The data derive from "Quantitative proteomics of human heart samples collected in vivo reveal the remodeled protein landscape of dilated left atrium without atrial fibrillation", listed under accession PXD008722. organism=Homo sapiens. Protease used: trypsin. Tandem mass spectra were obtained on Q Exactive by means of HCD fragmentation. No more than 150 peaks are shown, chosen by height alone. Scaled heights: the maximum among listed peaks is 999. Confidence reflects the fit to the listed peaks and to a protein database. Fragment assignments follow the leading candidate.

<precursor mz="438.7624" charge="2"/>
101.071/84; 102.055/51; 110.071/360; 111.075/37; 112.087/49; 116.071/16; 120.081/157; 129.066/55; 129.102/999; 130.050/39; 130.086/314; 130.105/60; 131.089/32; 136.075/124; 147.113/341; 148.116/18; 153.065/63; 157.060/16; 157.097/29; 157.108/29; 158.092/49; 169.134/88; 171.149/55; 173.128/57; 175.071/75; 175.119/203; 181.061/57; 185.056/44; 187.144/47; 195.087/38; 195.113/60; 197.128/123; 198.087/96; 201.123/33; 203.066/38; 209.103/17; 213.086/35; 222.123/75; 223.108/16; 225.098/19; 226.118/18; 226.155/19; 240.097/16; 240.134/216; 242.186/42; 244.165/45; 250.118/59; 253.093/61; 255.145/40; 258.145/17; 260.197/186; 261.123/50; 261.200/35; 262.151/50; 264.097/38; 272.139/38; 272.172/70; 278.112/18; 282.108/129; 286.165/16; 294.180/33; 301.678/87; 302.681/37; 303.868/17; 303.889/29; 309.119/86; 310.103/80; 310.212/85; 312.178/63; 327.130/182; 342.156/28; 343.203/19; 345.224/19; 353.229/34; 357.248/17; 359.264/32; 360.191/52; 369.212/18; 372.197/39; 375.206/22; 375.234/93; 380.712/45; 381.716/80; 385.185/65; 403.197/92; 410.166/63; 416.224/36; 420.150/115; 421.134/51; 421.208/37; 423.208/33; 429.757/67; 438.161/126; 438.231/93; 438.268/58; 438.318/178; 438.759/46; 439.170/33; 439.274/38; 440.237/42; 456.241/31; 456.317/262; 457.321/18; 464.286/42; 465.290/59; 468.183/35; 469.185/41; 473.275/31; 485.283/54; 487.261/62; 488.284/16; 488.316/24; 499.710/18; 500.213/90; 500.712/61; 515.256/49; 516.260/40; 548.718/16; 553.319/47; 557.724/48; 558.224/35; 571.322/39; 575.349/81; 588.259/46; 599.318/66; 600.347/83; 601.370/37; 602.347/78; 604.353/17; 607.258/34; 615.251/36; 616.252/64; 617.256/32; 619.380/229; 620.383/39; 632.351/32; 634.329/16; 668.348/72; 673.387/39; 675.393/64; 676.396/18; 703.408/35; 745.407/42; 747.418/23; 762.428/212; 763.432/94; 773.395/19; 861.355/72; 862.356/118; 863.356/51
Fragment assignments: 147.11: y(1) | 260.20: y(2) | 359.26: y(3) | 456.32: y(4) | 619.38: y(5) | 258.15: b(2) | 421.21: b(3) | 129.10: y(1)-H2O | 130.09: y(1)-NH3 | 242.19: y(2)-H2O | 301.68: y(5)-NH3²⁺ | 240.13: b(2)-H2O | 403.20: b(3)-H2O | 599.32: b(5)-H2O | 102.06: a(1) | 429.76: p-H2O²⁺ | 438.76: p²⁺ | 310.21: int. PVL | 360.19: int. YPV | 473.28: int. YPVL | 488.28: int. KYPV | 136.08: Y immonium | 130.11: y(1)-H2O isotope | 131.09: y(1)-NH3 isotope | 148.12: y(1) isotope | 261.20: y(2) isotope | 457.32: y(4) isotope | 620.38: y(5) isotope
Potential peptides:
1. EKYPVLK, probability 99%
Mods: none
Elemental formula: C42H69N9O11
Mass error: -1.6 ppm
Explained intensity: 34%
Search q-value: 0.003
Species: Homo sapiens
Residues the ladder does not order: E1-K2